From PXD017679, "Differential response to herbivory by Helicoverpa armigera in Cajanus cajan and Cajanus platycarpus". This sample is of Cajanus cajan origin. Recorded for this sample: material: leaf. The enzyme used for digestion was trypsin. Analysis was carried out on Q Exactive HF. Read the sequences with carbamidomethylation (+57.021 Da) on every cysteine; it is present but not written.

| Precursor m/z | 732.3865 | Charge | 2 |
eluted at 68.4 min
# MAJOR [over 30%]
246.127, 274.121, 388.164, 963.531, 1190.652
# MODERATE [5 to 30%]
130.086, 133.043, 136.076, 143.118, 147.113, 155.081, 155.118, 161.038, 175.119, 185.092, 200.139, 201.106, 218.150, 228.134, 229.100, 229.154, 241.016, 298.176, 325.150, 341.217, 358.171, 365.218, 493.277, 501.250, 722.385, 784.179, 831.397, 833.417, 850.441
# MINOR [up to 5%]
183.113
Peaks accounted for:
m/z 147.113: y1 +K
m/z 218.150: y2 +A
m/z 365.218: y3 +F
m/z 493.277: y4 +Q
m/z 722.385: y6 +TQ
m/z 850.441: y7 +Q
m/z 963.531: y8 +I
m/z 1190.652: y10 +NI
m/z 274.121: b2 +CI
m/z 388.164: b3 +N
m/z 501.250: b4 +I
m/z 130.086: y1-NH3
m/z 200.139: y2-H2O
m/z 833.417: y7-NH3
m/z 133.043: a1
m/z 246.127: a2
m/z 228.134: internal-IN
m/z 341.217: internal-INI
m/z 358.171: internal-QTQ
Call: CINIIQTQQFAK
Confidence: 0.99
Mods: only the fixed ones | Elemental formula: C64H106N18O19S | Bonds covered: 9 of 11 | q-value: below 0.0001 | Protein: Transportin-1 (KK1_008387, A0A151TQB2) | Residues: 613-624 | Protein's organism: Cajanus cajan | Residues the ladder does not order: C1-I2, T7-Q8